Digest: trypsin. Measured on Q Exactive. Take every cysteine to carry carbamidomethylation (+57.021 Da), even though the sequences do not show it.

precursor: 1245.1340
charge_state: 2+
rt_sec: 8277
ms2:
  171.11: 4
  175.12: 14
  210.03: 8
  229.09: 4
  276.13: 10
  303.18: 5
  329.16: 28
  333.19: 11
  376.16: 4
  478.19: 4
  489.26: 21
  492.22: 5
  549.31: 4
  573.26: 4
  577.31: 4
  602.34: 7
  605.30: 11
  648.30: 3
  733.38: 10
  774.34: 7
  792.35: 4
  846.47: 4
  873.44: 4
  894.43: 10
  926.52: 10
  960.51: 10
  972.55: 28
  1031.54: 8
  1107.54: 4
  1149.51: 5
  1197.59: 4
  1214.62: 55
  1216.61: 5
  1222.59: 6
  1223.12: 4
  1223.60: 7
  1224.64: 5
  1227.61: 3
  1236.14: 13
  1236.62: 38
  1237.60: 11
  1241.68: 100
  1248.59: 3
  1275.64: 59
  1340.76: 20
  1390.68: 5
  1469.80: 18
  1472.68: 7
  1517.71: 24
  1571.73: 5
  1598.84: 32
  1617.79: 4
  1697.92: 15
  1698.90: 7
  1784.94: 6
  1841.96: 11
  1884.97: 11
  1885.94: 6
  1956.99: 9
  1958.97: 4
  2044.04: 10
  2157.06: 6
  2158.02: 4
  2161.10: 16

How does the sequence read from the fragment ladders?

Taking the precursor at m/z 1245.1340 with its charge of 2+, we get a neutral mass of 2488.253 Da.

Stepping through the y ions from the C-terminus, beginning from water plus a proton (19.018):
y1 175.12: +156.10 = R
y2 303.18: +128.06 = Q
y3 489.26: +186.08 = W
y4 602.34: +113.08 = L/I
y5 733.38: +131.04 = M
y6 846.47: +113.09 = L/I
y7 960.51: +114.04 = N
y8 1031.54: +71.03 = A
y10 1241.68: +210.14 = perhaps L/I + P (order unknown)
y11 1340.76: +99.08 = V
y12 1469.80: +129.04 = E
y13 1598.84: +129.04 = E
y14 1697.92: +99.08 = V
y15 1784.94: +87.02 = S
y16 1841.96: +57.02 = G
y17 1956.99: +115.03 = D
y18 2044.04: +87.05 = S
Delta (MH+ - last y): 445.22 = an unresolved gap

From a start of one proton (1.007), the b ions read from the N-terminal end:
b2 171.11: +170.10 = perhaps A + V, or G + L/I (order unknown)
b 648.30: +477.19 = an unresolved gap
b 792.35: +144.05 = perhaps G + S (order unknown)
b 1149.51: +357.16 = an unresolved gap
b 1248.59: +99.08 = V

Between the cleavages of b 171.11 and y 2044.04, by the precursor mass: 275.12 = perhaps F + Q, or K + M(+15.99) (order unknown)

Partial sequence: [170.10][275.12]SDGSVEEV[210.14]ANLMLWQR. Read L as L or I.

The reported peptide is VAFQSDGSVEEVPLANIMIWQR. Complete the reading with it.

Gap 170.10 -> VA (170.106)
Gap 275.12 -> FQ (275.127)
Gap 210.14 -> PL (210.137)
Its calculated mass is 2488.242 Da, and the precursor gives 2488.253.

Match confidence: 99%
Fragment matches:
- y10, 1241.68
- precursor-NH3 2+, 1236.62
- y13, 1598.84
- y3, 489.26
- y11, 1340.76
- y12, 1469.80
- y14, 1697.92
- y1, 175.12
- precursor-H2O 2+, 1236.14
- y16, 1841.96
- y18, 2044.04
- y7, 960.51
- y5, 733.38
- int FQ, 276.13
- y17, 1956.99
- y8, 1031.54
- y4, 602.34
- b8-H2O, 774.34
- y15, 1784.94
- y2, 303.18
- y10-NH3, 1224.64
- b11, 1149.51
- b2, 171.11
- int FQSD, 478.19
- b8, 792.35
- y6, 846.47
- b12, 1248.59
- b6, 648.30
Further peaks fit a co-eluting peptide: RGDYIPGLQVDGMDVLAVQEGTR (2+), giving b3 329.16, y3 333.19, b4 492.22, b5 605.30, y9 972.55, b11 1214.62, y12 1275.64, b14 1517.71, y15 1617.79, b20 2157.06, y20 2161.10